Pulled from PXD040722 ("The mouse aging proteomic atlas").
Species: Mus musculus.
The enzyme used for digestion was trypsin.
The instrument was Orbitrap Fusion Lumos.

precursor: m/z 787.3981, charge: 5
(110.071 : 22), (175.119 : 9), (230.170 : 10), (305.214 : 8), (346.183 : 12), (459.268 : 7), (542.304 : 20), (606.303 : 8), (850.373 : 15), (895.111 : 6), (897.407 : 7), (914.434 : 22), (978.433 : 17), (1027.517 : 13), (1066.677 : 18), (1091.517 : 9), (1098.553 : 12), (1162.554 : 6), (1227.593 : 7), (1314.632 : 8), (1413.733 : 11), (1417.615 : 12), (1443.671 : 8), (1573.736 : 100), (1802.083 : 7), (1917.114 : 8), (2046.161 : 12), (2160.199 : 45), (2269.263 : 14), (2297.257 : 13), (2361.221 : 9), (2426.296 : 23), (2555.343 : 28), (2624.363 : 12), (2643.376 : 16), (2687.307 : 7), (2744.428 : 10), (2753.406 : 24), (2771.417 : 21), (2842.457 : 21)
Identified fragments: b11 = 2160.199 | b14 = 2555.343 | b16-H2O = 2753.406 | b13 = 2426.296 | y8-CH4SO = 914.434 | immonium H = 110.071 | b16 = 2771.417 | b17 = 2842.457 | y5-CH4SO = 542.304 | b4 = 1066.677 | y8 = 978.433 | y7 = 850.373 | a12 = 2269.263 | y9-CH4SO = 1027.517 | b12 = 2297.257 | y3 = 346.183 | y10-CH4SO = 1098.553 | b15-H2O = 2624.363 | b10 = 2046.161 | y9 = 1091.517 | y1 = 175.119 | b9 = 1917.114 | tag ion = 305.214 | y5 = 606.303 | y13-CH4SO = 1443.671 | y12-CH4SO = 1314.632 | y11-CH4SO = 1227.593 | y4 = 459.268 | b8 = 1802.083 | y10 = 1162.554
Potential peptides:
* [+304.2071]-K[+304.2071]LTDTSK[+304.2071]DDENHEESEALQEDM[+15.9949]LGNR (very high, 99%)
Calculated monoisotopic mass: 3931.9527 Da | Share of listed intensity explained: 71% | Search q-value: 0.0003 | Protein's organism: Mus musculus | Residues the ladder does not order: K1-D4, T5-D8, S15-E16, E20-D21, G24-N25